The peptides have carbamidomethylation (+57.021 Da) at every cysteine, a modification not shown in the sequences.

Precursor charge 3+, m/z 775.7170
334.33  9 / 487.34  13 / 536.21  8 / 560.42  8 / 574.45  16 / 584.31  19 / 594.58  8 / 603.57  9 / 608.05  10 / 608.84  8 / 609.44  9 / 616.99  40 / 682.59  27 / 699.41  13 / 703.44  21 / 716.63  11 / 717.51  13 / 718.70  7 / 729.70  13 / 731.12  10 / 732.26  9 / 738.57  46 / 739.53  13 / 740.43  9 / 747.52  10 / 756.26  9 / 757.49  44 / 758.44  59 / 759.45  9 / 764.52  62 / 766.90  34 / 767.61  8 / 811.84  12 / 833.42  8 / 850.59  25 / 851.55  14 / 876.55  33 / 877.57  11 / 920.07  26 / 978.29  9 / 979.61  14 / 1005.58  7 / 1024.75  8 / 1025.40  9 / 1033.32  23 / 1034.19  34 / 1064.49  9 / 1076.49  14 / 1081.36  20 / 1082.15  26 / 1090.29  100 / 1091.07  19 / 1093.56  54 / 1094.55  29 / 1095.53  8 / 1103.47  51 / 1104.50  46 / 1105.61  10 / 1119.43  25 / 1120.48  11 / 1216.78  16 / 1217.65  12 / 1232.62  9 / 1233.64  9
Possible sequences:
1) HSIFVYEENINEFESNLLK [99%]
Modified residues: none; Chemical formula: C106H157N25O34; Error: -1.4 ppm; Bond coverage: 11 of 18; From protein: Transcriptional/translational repressor BpuR (bpuR, O51076); Organism: Borreliella burgdorferi; Residues the ladder does not order: H1-V5, N16-L18
Fragment assignments: [(487.34, "y4"), (574.45, "y5"), (703.44, "y6"), (850.59, "y7"), (979.61, "y8"), (1093.56, "y9"), (584.31, "b5"), (747.52, "b6"), (1005.58, "b8"), (1119.43, "b9"), (560.42, "b9 2+"), (1232.62, "b10"), (616.99, "b10 2+"), (738.57, "b12 2+"), (811.84, "b13 2+"), (920.07, "b15 2+"), (1090.29, "b18 2+"), (833.42, "y7-NH3"), (608.05, "b10-H2O 2+"), (876.55, "b7 or b14 2+"), (851.55, "y7 M+1"), (1120.48, "b9 M+1"), (1233.64, "b10 M+1")]

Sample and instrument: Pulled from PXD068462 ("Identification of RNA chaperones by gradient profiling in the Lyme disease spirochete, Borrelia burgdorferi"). Biological source: Borreliella burgdorferi. Recorded for this sample: run type: fraction series; strain: B31-5A4; material: cell lysate; medium: BSK-II medium; extract: glycerol gradient 10-40% fraction; fraction: fraction 2. Digestion was done with trypsin. Fragment spectra were generated by CID and measured on LTQ Orbitrap Velos. Fragment masses are of low resolution, good to about 0.5 m/z.